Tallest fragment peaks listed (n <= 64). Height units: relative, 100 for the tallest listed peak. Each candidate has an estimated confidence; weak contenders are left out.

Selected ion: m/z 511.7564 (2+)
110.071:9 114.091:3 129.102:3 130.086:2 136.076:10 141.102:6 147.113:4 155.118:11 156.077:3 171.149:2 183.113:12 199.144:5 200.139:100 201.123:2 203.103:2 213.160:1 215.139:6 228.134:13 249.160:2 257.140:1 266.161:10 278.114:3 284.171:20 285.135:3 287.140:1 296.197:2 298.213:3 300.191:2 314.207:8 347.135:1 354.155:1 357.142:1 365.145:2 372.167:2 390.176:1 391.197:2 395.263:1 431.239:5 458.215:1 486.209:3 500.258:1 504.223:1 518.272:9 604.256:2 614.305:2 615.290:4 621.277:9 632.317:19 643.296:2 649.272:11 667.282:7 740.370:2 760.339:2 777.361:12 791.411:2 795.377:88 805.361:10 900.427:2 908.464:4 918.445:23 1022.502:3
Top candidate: NIYNSFHK
ID confidence: 99%
Theoretical neutral mass: 1021.4981 Da | Mass error: +0.1 ppm | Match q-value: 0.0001 | Precursor neutral mass: 1021.498 Da
Identified fragments:
  147.113 y1
  284.171 y2
  431.239 y3
  518.272 y4
  632.317 y5
  795.377 y6
  908.464 y7
  228.134 b2
  391.197 b3
  129.102 y1-H2O
  130.086 y1-NH3
  266.161 y2-H2O
  500.258 y4-H2O
  614.305 y5-H2O
  615.290 y5-NH3
  777.361 y6-H2O
  200.139 a2
  1022.502 precursor
  257.140 int(FH-CO)
  278.114 int(YN)
  285.135 int(FH)
  347.135 int(YNS-H2O)
  354.155 int(SFH-H2O)
  365.145 int(YNS)
  372.167 int(SFH)
  486.209 int(NSFH)
  110.071 imm(H)
  136.076 imm(Y)

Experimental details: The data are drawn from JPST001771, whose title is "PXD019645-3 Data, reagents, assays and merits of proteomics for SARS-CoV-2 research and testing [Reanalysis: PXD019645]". Recorded for this sample: material: cells. Cleaved with trypsin. The spectra were recorded on Orbitrap Fusion Lumos.